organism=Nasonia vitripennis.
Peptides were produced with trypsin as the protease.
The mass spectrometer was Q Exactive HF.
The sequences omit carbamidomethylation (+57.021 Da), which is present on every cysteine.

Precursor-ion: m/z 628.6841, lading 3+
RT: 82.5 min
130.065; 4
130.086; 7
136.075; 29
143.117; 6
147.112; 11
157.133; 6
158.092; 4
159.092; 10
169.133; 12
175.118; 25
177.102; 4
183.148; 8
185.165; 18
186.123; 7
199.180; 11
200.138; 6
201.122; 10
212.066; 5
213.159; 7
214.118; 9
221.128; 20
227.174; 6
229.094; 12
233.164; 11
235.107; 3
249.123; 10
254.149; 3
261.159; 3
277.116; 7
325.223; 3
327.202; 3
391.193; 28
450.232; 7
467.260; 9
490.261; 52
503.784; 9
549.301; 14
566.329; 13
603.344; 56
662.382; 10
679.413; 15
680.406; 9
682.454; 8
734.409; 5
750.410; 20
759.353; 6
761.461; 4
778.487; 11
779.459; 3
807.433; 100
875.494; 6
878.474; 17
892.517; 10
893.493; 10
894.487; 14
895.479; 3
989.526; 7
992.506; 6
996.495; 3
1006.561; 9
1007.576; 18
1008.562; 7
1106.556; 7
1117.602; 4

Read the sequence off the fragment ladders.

For the precursor at m/z 628.6841 in charge state 3+, the neutral mass is 1883.030 Da.

y series read C-terminus first; origin at water plus a proton (19.018):
y1 175.118: +156.100 = R
y3 391.193: +216.075 = tentatively D + T, or E + S, order unknown
y4 490.261: +99.068 = V
y5 603.344: +113.083 = L/I
y6 750.410: +147.066 = F
y7 807.433: +57.023 = G
y8 878.474: +71.041 = A
y9 992.506: +114.032 = N
y10 1106.556: +114.050 = N
The last y ion falls 777.48 short of MH+, which corresponds to an unread stretch

b fragments, read from the N-terminus, starting with one proton (1.007):
b? 254.149: +253.142 = tentatively P + R, order unknown
b? 467.260: +213.111 = tentatively G + R, or N + V, order unknown
b? 566.329: +99.069 = V
b? 679.413: +113.084 = L/I
b? 778.487: +99.074 = V
b? 892.517: +114.030 = N
b? 1006.561: +114.044 = N

These steps get as far as <gap 253.142><gap 213.111>VLVNNAGFLV<gap 216.075>R, leaving the gaps open. Each L may be isoleucine.

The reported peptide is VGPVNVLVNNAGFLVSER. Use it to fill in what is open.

253.142 Da is VGP, whose residues add up to 253.143.
213.111 Da is VN, whose residues add up to 213.111.
216.075 Da is SE, whose residues add up to 216.075.
The whole peptide comes to 1883.026 Da, against 1883.030 measured.

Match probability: 0.99
Assigned peaks:
* 175.118 = y(1)
* 391.193 = y(3)
* 490.261 = y(4)
* 603.344 = y(5)
* 750.410 = y(6)
* 807.433 = y(7)
* 878.474 = y(8)
* 992.506 = y(9)
* 1106.556 = y(10)
* 254.149 = b(3)
* 467.260 = b(5)
* 566.329 = b(6)
* 679.413 = b(7)
* 778.487 = b(8)
* 892.517 = b(9)
* 1006.561 = b(10)
* 158.092 = y(1)-NH3
* 450.232 = b(5)-NH3
* 549.301 = b(6)-NH3
* 662.382 = b(7)-NH3
* 761.461 = b(8)-NH3
* 875.494 = b(9)-NH3
* 1117.602 = b(12)-NH3
* 185.165 = internal VL-CO
* 186.123 = internal VN-CO
* 213.159 = internal VL
* 214.118 = internal VN
* 229.094 = internal NN
* 233.164 = internal FL-CO
* 261.159 = internal FL
* 327.202 = internal NVL